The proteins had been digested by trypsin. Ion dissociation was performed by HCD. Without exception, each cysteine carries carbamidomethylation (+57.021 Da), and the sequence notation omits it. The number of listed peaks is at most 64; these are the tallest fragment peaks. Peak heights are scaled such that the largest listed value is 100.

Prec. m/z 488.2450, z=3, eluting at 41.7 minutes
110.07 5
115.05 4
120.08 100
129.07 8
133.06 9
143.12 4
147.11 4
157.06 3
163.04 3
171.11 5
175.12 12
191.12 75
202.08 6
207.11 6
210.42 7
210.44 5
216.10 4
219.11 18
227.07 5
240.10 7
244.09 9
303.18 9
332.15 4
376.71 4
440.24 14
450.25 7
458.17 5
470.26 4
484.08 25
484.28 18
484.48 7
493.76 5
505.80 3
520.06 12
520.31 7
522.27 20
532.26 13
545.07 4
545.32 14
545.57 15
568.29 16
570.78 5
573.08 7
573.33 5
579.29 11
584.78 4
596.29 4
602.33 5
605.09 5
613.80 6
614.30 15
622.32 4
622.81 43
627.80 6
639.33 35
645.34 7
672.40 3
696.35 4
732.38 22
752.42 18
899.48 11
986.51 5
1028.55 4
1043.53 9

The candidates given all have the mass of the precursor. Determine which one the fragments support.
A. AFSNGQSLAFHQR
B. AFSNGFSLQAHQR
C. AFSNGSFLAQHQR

Final answer: C, AFSNGSFLAQHQR.

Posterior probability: 0.99
Assignments: 110.07 (imm H), 120.08 (imm F), 175.12 (y(1)), 191.12 (a(2)), 202.08 (internal SN), 219.11 (b(2)), 303.18 (y(2)), 376.71 (y(6)++), 440.24 (y(3)), 450.25 (y(7)++), 493.76 (y(8)++), 522.27 (y(9)++), 568.29 (y(4)), 570.78 (y(10)-NH3++), 579.29 (y(10)++), 613.80 (y(11)-H2O++), 614.30 (y(11)-NH3++), 622.81 (y(11)++), 639.33 (y(5)), 696.35 (y(12)++), 752.42 (y(6)), 899.48 (y(7)), 986.51 (y(8)), 1043.53 (y(9))